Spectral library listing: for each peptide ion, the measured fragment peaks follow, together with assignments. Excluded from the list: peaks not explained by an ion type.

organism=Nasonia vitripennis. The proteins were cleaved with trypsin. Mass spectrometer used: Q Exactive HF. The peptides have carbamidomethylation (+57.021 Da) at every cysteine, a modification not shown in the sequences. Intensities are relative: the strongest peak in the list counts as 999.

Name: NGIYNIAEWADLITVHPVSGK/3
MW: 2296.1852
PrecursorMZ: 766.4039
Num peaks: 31
159.091 411 immonium W
172.071 783 b2
197.128 92 int. PV
200.139 146 int. NI-CO
201.123 97 int. TV
204.133 146 y2
215.138 101 int. IT
228.134 169 int. NI
257.160 129 a3
268.128 149 b3-NH3
278.113 459 int. YN
285.155 999 b3
291.165 191 y3
299.171 95 int. NIA
387.164 109 int. AEW
391.195 215 int. IYN
458.206 94 int. AEWA
487.286 825 y5
545.235 121 b5-NH3
606.336 145 y6-H2O
624.346 505 y6
658.319 115 b6-NH3
811.928 141 y15^2+
812.426 173 y15^2+ isotope
824.464 796 y8
937.550 468 y9
1165.658 422 y11
1236.692 410 y12
1422.770 285 y13
1551.815 140 y14
1622.841 127 y15
Assignment confidence: 99%

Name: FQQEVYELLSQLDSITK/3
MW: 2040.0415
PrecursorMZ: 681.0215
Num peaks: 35
147.112 166 y1
173.128 70 int. LS-CO
197.127 46 int. IT-H2O
199.180 214 int. LL-CO
201.123 146 int. LS
215.138 81 int. IT
216.098 141 int. SQ
227.175 50 int. LL
229.118 66 int. EV
243.134 68 int. EL
248.160 186 y2
258.107 48 int. QE
276.133 125 b2
293.112 200 int. YE
316.150 50 int. LDS
329.184 55 int. LSQ
357.175 130 int. QEV
404.193 52 b3
448.272 169 y4
533.232 77 b4
563.303 282 y5
632.303 266 b5
676.390 388 y6
787.419 173 y7-NH3
795.358 144 b6
804.445 195 y7
874.440 70 y8-NH3
891.477 999 y8
907.385 52 b7-NH3
924.411 438 b7
1004.567 348 y9
1020.472 49 b8-NH3
1037.495 145 b8
1117.641 75 y10
1133.561 146 b9-NH3
Assignment confidence: 99%

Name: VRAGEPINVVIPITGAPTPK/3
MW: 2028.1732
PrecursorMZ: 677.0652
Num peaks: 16
147.113 230 y1
244.165 105 y2
419.235 327 b8^2+
424.256 95 y4-H2O
441.259 111 y9^2+
442.264 142 y4
468.766 347 b9^2+
570.328 100 y6
671.372 269 y7
723.418 122 b7
837.458 466 b8
881.509 999 y9
936.527 348 b9
994.596 247 y10
1035.595 368 b10
1148.680 192 b11
Assignment confidence: 99%

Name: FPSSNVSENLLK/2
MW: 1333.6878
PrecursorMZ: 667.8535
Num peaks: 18
102.055 109 immonium E
120.081 999 immonium F
129.102 830 y1-H2O
130.086 259 y1-NH3
147.113 462 y1
217.134 382 a2
245.129 249 b2
260.196 173 y2
332.160 73 b3
485.233 82 int. PSSNV
487.320 96 y4
594.318 490 y11^2+
703.401 326 y6
802.468 137 y7
916.518 156 y8
1003.523 277 y9
1090.566 516 y10
1187.622 99 y11
Assignment confidence: 99%

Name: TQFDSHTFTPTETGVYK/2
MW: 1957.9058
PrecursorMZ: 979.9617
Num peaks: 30
136.075 181 immonium Y
147.113 543 y1
230.113 663 b2
292.167 135 y2-H2O
310.176 954 y2
466.266 326 y4
567.314 457 y5
688.302 286 a6
690.844 131 y12^2+
698.284 182 b6-H2O
716.300 358 b6
725.357 149 y13-H2O^2+
766.834 199 b14-H2O^2+
817.345 417 b7
856.396 175 y15-H2O^2+
865.411 240 y15^2+
865.906 281 y15^2+ isotope
894.457 999 y8
946.403 176 b8-H2O
964.410 248 b8
970.958 666 precursor-H2O^2+
995.502 562 y9
1047.451 369 b9-H2O
1065.462 576 b9
1142.573 561 y10
1243.618 624 y11
1380.674 305 y12
1467.719 202 y13
1649.739 239 b15
1729.806 158 y15
Assignment confidence: 99%